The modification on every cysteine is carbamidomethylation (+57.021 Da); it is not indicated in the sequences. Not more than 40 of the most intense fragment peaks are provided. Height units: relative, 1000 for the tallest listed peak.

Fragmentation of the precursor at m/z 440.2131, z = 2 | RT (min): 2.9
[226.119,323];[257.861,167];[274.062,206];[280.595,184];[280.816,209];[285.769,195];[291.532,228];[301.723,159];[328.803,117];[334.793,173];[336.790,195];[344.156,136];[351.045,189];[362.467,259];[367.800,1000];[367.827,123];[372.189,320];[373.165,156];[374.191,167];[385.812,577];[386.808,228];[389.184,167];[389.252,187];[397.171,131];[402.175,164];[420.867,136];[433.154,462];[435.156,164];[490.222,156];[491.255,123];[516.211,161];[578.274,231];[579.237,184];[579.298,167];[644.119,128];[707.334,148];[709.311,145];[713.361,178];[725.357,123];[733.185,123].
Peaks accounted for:
* 491.255 = y4
* 578.274 = y5
* 725.357 = y6
* 389.184 = b4
* 490.222 = b5
* 372.189 = y3-H2O
* 373.165 = y3-NH3
* 707.334 = y6-H2O
First choice: GPFSTENK [very high, 98%]
Modified residues: none
Formula: C38H58N10O14
Precursor error: -2.0 ppm
Cleavages seen: 4 of 7

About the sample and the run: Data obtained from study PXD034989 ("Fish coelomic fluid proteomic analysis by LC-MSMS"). Digestion: trypsin. For these measurements the instrument was timsTOF Pro.